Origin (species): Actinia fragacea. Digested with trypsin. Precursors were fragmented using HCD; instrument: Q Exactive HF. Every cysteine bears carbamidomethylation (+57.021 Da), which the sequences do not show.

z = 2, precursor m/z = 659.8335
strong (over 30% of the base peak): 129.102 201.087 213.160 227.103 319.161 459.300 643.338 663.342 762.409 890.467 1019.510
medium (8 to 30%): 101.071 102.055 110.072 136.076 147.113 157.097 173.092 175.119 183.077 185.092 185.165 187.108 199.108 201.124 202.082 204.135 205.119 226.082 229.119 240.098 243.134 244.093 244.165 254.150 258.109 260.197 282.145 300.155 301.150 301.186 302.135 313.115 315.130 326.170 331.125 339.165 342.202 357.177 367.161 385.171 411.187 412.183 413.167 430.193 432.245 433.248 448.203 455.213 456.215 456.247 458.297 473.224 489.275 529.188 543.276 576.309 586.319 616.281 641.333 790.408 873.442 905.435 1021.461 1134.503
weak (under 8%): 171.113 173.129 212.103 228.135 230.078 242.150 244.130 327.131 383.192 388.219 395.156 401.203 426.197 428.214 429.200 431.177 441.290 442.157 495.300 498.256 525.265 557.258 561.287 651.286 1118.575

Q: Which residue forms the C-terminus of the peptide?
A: R (arginine).

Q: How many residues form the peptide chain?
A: Residue count: 12.

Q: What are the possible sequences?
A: {"EAVEQVSSSNLR": "99%"}

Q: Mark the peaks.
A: 101.071 (imm Q), 102.055 (a1), 173.092 (a2), 175.119 (y1), 183.077 (b2-H2O), 201.087 (b2), 282.145 (b3-H2O), 300.155 (b3), 339.165 (VEQ-H2O internal), 357.177 (VEQ internal), 401.203 (a4), 411.187 (b4-H2O), 428.214 (AVEQ internal), 429.200 (b4), 456.247 (VEQV internal), 489.275 (y4), 557.258 (b5), 576.309 (y5), 663.342 (y6), 762.409 (y7), 873.442 (y8-NH3), 890.467 (y8), 1019.510 (y9), 1118.575 (y10)

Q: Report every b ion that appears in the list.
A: b2, b3, b4 and b5.

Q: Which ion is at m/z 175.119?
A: The peak at m/z 175.119 is y1: the last residue (R), charge 1+.

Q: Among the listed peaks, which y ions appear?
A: y1, y4, y5, y6, y7, y8, y9 and y10.

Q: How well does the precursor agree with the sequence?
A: That is an error of 0.0 ppm, since the calculated m/z is 659.8335.